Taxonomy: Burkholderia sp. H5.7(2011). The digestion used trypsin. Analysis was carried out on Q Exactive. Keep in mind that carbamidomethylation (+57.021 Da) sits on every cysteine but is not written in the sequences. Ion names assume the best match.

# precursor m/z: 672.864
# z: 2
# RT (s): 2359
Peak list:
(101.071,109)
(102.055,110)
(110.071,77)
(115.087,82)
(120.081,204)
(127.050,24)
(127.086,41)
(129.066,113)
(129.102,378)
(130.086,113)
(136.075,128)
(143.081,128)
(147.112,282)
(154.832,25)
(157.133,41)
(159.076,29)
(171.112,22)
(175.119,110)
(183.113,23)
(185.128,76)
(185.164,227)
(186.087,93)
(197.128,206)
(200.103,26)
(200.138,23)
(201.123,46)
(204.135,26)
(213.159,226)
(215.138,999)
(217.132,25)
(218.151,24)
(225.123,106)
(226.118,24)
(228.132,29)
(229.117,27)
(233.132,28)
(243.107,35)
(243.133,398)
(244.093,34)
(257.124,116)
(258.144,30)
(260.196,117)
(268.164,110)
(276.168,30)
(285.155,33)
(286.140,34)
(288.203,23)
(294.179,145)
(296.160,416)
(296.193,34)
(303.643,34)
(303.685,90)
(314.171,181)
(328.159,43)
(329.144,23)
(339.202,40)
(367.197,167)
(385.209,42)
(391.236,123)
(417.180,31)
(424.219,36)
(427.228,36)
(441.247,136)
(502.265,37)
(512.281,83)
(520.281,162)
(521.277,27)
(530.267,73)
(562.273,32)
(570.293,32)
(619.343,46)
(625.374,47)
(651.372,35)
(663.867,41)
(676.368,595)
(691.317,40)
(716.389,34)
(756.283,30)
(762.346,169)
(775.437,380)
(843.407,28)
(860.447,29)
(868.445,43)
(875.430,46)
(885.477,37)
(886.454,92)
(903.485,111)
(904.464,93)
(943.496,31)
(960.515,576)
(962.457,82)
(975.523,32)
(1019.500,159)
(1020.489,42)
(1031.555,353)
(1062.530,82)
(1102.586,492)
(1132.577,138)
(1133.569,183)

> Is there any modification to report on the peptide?
No, there is none to report.

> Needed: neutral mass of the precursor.
It comes to 1343.713 Da, via (m/z − 1.00728) × 2.

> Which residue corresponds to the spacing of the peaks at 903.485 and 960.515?
A difference of 57.030 is observed; it matches glycine (G), residue mass 57.021.

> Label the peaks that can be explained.
| m/z | ion |
|---|---|
| 101.071 | Q immonium |
| 102.055 | a1 |
| 115.087 | internal AA-CO |
| 129.066 | internal AG |
| 129.102 | y1-H2O |
| 130.086 | y1-NH3 |
| 143.081 | internal AA |
| 147.112 | y1 |
| 157.133 | internal IA-CO |
| 185.128 | internal IA |
| 186.087 | internal GQ |
| 200.103 | internal AAG |
| 200.138 | internal QV-CO |
| 201.123 | internal VE-CO |
| 215.138 | a2 |
| 225.123 | b2-H2O |
| 228.132 | internal QV |
| 229.117 | internal VE |
| 243.133 | b2 |
| 257.124 | internal AGQ |
| 260.196 | y2 |
| 285.155 | internal GQV |
| 286.140 | internal GVE |
| 296.160 | b3-H2O |
| 314.171 | b3 |
| 328.159 | internal AAGQ |
| 367.197 | b4-H2O |
| 385.209 | b4 |
| 391.236 | y3 |
| 417.180 | internal GVEM |
| 424.219 | b5-H2O |
| 502.265 | y4-H2O |
| 520.281 | y4 |
| 570.293 | b6 |
| 619.343 | y5 |
| 676.368 | y6 |
| 775.437 | y7 |
| 885.477 | y8-H2O |
| 903.485 | y8 |
| 943.496 | y9-NH3 |
| 960.515 | y9 |
| 1031.555 | y10 |
| 1102.586 | y11 |

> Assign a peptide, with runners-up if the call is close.
EIAAGQVGVEMLK [99%]